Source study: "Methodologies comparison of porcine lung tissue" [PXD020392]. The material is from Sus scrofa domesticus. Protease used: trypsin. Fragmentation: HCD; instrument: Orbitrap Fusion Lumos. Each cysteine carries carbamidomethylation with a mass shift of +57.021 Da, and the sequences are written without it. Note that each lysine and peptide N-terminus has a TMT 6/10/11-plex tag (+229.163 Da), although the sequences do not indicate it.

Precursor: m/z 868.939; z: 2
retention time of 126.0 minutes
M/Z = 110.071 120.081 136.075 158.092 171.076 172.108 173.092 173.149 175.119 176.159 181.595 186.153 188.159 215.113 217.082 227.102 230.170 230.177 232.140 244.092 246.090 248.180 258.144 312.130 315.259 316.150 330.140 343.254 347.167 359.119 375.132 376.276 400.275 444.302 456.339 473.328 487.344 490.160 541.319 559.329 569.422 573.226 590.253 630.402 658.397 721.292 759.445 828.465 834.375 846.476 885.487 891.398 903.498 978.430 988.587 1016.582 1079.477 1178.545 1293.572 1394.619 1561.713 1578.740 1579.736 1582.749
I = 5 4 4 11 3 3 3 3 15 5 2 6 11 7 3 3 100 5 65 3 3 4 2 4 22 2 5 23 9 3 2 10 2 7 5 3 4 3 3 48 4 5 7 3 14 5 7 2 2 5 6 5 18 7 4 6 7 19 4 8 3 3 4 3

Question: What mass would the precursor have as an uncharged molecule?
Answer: The expression (m/z − 1.00728) × 2 evaluates to 1735.863 Da.

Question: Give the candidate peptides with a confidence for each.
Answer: {"ITDVTSGLMGGEDGR": "99%"}

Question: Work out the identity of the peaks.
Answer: 158.092 -> y_1-17; 175.119 -> y_1; 215.113 -> y_2-17; 217.082 -> internal TD; 230.170 -> whole tag; 232.140 -> y_2; 244.092 -> internal GGE; 246.090 -> internal MGG; 258.144 -> internal SGL; 315.259 -> a_1; 316.150 -> internal TDV; 330.140 -> y_3-17; 343.254 -> b_1; 347.167 -> y_3; 359.119 -> internal GGED; 375.132 -> internal MGGE; 444.302 -> b_2; 541.319 -> b_3-18; 559.329 -> b_3; 573.226 -> y_6-17; 590.253 -> y_6; 630.402 -> a_4; 658.397 -> b_4; 721.292 -> y_7; 759.445 -> b_5; 828.465 -> b_6-18; 834.375 -> y_8; 846.476 -> b_6; 885.487 -> b_7-18; 891.398 -> y_9; 903.498 -> b_7; 978.430 -> y_10; 988.587 -> a_8; 1016.582 -> b_8; 1079.477 -> y_11; 1178.545 -> y_12; 1293.572 -> y_13; 1394.619 -> y_14

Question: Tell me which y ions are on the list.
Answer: y1, y2, y3, y6, y7, y8, y9, y10, y11, y12, y13 and y14.